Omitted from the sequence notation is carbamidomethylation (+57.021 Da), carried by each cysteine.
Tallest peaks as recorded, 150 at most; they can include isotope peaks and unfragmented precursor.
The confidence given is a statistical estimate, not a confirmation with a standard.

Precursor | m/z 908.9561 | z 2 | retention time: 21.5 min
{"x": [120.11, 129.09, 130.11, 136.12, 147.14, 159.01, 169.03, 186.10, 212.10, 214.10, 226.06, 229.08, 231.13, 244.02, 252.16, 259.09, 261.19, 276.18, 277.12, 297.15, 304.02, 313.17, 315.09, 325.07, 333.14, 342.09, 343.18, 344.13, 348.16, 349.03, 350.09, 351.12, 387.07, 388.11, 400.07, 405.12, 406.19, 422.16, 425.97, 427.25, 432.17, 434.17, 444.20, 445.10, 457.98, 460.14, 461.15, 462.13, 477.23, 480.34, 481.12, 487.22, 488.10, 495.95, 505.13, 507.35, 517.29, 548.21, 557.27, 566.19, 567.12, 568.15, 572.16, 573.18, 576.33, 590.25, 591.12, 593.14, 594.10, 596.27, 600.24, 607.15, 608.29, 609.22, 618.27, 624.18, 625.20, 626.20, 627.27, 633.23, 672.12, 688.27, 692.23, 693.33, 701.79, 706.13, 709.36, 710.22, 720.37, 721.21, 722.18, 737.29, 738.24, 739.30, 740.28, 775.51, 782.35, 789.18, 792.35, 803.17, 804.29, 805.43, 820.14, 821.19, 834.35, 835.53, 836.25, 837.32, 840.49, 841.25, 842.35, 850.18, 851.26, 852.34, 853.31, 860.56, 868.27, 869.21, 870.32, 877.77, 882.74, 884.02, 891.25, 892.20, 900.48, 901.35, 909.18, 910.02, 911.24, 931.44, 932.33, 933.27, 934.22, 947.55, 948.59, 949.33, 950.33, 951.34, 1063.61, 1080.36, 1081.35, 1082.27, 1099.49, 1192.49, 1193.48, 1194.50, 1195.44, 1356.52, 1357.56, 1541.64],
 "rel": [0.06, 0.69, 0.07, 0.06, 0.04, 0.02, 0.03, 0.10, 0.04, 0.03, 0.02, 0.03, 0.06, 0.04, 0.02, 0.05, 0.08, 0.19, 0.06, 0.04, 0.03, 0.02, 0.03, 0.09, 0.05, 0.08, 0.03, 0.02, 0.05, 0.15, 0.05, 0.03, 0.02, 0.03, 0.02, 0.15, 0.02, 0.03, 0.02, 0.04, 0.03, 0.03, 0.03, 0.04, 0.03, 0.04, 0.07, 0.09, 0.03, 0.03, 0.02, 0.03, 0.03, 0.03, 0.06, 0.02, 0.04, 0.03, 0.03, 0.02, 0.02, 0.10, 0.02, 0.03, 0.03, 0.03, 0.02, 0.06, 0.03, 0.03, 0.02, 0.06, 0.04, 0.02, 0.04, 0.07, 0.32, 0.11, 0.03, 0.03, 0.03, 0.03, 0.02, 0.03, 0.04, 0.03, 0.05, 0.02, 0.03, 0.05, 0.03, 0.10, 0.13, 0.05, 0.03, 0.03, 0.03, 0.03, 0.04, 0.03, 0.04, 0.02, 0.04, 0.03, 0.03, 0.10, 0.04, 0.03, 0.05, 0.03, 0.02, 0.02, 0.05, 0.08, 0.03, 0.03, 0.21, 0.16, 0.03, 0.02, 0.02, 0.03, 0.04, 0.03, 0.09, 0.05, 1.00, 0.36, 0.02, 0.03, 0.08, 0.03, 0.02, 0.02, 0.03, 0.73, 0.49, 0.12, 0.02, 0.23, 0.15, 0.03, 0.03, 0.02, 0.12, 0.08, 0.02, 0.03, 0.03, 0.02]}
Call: FKGQYLMPNIGYGSNK (prob. 99%)
Modified residues: none
Chemical formula: C83H125N21O23S
Intensity explained: 50%
Precursor neutral mass: 1815.898 Da
Peak labels: 147.14 [y1 +K]; 261.19 [y2 +N]; 348.16 [y3 +S]; 405.12 [y4 +G]; 568.15 [y5 +Y]; 625.20 [y6 +G]; 738.24 [y7 +I]; 852.34 [y8 +N]; 949.33 [y9 +P]; 1080.36 [y10 +M]; 1193.48 [y11 +L]; 1356.52 [y12 +Y]; 1541.64 [y14 +GQ]; 835.53 [y15(2+) +K]; 276.18 [b2 +FK]; 333.14 [b3 +G]; 461.15 [b4 +Q]; 624.18 [b5 +Y]; 737.29 [b6 +L]; 868.27 [b7 +M]; 1192.49 [b10 +PNI]; 129.09 [y1-H2O]; 244.02 [y2-NH3]; 387.07 [y4-H2O]; 388.11 [y4-NH3]; 721.21 [y7-NH3]; 834.35 [y8-H2O]; 931.44 [y9-H2O]; 932.33 [y9-NH3]; 259.09 [b2-NH3]; 315.09 [b3-H2O]; 444.20 [b4-NH3]; 851.26 [b7-NH3]; 596.27 [a5]; 709.36 [a6]; 136.12 [Imm-Y]; 406.19 [y4 13C]; 626.20 [y6 13C]; 722.18 [y7-NH3 13C]; 739.30 [y7 13C]; 853.31 [y8 13C]; 933.27 [y9-NH3 13C]; 950.33 [y9 13C]; 1081.35 [y10 13C]; 1194.50 [y11 13C]

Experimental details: Organisms in this study: Drosophila melanogaster and Homo sapiens. Conditions of this sample: strain: S2. The digesting enzyme was trypsin. Spectra were acquired on Orbitrap Fusion. Fragment masses are of low resolution, good to about 0.5 m/z.